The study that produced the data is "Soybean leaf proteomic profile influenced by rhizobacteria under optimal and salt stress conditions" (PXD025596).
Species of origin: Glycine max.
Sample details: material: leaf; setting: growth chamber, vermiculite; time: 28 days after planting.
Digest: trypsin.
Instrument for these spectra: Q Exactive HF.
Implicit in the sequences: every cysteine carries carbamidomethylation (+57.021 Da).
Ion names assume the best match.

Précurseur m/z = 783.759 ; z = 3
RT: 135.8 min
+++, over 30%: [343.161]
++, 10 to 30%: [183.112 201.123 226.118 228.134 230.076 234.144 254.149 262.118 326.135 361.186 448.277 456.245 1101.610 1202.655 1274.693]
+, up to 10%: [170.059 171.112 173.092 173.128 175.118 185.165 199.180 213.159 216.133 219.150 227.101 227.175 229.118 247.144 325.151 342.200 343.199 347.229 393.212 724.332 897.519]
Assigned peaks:
173.092 → internal-AT
173.128 → internal-VT-28
183.112 → internal-VT-18
185.165 → internal-LV-28
199.180 → internal-IL-28
201.123 → internal-VT
213.159 → internal-LV
216.133 → y2-18
219.150 → internal-VF-28
227.175 → internal-IL
228.134 → b2
229.118 → internal-DI
230.076 → internal-ND
234.144 → y2
247.144 → internal-VF
262.118 → internal-FN
325.151 → b3-18
326.135 → b3-17
342.200 → internal-DIL
343.161 → b3
347.229 → y3
361.186 → internal-VFN
448.277 → y4
456.245 → b4
897.519 → y8
1101.610 → y10
1202.655 → y11
Assignment: LNDILVFNFATGFHNVVTLSK
Posterior probability: 0.90
Not ruled out: none
Mods: none; Theoretical neutral mass: 2348.2529 Da; Backbone bonds with an ion: 9 of 20; Protein: Phytocyanin domain-containing protein (GLYMA_17G113100, I1MU74); Position in protein: 58-78; Taxon: Glycine max; Observed mass: 2348.255 Da; Order not shown by the fragments: L1-N2, L5-A10, G12-F13, H14-V17, S20-K21